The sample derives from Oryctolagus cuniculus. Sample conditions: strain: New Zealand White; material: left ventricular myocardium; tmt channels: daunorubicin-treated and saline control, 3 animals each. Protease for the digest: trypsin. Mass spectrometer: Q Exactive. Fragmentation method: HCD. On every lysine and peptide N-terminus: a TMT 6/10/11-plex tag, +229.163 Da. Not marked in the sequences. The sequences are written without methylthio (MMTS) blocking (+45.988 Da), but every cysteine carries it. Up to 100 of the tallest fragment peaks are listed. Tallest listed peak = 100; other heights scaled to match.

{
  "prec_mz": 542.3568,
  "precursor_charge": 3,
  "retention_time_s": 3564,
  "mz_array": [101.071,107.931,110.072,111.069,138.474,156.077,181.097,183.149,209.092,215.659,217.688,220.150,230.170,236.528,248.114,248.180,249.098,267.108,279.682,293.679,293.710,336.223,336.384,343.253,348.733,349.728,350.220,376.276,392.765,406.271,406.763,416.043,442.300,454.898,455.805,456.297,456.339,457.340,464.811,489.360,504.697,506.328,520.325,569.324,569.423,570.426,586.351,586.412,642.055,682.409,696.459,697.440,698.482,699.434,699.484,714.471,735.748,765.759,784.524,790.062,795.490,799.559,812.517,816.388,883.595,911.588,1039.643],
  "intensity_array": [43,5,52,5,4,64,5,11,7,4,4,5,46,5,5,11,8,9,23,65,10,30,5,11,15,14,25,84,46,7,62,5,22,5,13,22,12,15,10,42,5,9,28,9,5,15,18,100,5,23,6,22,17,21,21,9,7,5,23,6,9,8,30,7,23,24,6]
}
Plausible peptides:
1. RAEILVQPLK | 0.99
Modifications: only the fixed ones
Molecular formula: C69[13C]8H135N17[15N]2O18
Theoretical neutral mass: 1624.0442 Da
Matched intensity: 58%
Bond coverage: 7 of 9
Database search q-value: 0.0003
Organism: Oryctolagus cuniculus
Peak identities: imm. Q = 101.071, b2-H2O++ = 220.150, cleaved tag = 230.170, b3++ = 293.679, y3++ = 293.710, b4++ = 350.220, y1 = 376.276, b5++ = 406.763, b6++ = 456.297, y2 = 489.360, b7++ = 520.325, b3-NH3 = 569.324, b3 = 586.351, y3 = 586.412, b4-NH3 = 682.409, y4-H2O = 696.459, y4-NH3 = 697.440, b4 = 699.434, y4 = 714.471, a5 = 784.524, b5-NH3 = 795.490, b5 = 812.517, a6 = 883.595, b6 = 911.588, b7 = 1039.643